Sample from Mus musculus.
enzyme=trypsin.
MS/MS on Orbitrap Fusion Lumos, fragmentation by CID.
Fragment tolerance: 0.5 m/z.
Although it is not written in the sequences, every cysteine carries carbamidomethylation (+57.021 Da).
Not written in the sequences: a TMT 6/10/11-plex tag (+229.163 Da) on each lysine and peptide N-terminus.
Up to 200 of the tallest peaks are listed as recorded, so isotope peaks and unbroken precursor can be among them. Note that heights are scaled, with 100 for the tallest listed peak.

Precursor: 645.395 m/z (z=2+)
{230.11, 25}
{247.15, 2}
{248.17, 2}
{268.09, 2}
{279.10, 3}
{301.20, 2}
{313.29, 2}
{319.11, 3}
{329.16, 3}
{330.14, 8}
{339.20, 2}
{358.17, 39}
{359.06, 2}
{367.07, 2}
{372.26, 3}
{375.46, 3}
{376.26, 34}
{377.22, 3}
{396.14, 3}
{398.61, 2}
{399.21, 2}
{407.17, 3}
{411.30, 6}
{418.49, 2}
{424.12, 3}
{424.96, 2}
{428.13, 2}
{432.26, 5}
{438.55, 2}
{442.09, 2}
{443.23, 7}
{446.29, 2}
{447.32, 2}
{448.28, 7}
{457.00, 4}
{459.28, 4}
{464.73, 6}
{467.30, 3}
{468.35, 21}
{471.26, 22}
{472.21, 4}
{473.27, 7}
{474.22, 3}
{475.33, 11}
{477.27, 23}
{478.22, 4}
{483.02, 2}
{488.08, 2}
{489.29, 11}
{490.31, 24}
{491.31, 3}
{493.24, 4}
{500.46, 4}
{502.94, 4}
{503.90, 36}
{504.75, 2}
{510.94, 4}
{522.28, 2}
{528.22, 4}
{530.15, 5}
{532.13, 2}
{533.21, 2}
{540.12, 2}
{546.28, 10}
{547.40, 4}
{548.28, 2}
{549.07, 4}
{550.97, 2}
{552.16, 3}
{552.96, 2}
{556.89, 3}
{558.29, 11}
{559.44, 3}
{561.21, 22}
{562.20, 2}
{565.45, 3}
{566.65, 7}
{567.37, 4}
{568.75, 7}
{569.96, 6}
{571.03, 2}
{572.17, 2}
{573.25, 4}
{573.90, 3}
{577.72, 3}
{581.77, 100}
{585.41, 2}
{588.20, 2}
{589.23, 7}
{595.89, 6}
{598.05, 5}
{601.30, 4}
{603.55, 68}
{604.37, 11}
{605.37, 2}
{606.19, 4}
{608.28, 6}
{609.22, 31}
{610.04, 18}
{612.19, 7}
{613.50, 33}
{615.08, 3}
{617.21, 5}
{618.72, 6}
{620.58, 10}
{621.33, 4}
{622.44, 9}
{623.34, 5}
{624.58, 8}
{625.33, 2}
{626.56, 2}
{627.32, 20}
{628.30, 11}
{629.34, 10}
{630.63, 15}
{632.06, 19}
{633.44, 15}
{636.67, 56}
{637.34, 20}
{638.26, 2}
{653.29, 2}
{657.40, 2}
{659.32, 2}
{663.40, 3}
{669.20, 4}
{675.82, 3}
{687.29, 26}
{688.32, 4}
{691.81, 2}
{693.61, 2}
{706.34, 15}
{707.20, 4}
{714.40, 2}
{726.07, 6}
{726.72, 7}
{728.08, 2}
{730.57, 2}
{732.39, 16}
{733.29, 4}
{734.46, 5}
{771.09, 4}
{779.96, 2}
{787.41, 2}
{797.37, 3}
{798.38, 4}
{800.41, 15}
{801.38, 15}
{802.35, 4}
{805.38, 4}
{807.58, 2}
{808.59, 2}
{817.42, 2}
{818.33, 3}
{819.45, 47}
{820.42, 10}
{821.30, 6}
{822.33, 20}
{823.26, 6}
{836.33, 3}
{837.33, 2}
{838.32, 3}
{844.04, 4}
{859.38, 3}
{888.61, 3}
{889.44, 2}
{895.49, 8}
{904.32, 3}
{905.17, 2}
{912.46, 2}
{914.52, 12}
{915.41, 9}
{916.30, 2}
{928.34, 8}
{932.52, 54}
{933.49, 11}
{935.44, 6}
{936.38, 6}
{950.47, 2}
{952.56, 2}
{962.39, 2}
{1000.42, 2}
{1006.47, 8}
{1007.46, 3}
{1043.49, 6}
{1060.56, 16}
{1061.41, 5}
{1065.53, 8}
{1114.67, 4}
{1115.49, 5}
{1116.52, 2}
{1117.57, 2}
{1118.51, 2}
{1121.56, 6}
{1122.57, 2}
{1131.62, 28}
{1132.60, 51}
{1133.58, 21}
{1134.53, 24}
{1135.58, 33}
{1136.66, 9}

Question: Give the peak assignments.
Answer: y3 = 603.55 | p-H2O 2+ = 636.67 | y6 = 932.52 | y5 = 819.45 | b1 = 358.17 | y1 = 376.26 | b4 = 687.29 | y2 = 490.31 | b2 = 471.26 | y4 = 732.39 | b5 = 800.41 | b6 = 914.52 | b3 = 558.29 | y3 13C = 604.37 | y6 13C = 933.49 | y5 13C = 820.42 | b6 13C = 915.41 | a1 = 330.14 | b4 13C = 688.32 | y4 13C = 733.29 | b3 13C = 559.44 | y2 13C = 491.31 | y1 13C = 377.22 | y4-H2O = 714.40 | b1 13C = 359.06

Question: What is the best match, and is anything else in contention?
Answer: QLSELNK, confident

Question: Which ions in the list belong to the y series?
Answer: y1, y2, y3, y4, y5 and y6.

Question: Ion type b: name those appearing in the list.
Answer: b1, b2, b3, b4, b5 and b6.

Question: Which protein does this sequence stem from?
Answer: Uveal autoantigen with coiled-coil domains and ankyrin repeats (Uaca, Q8CGB3), residues 828 to 834.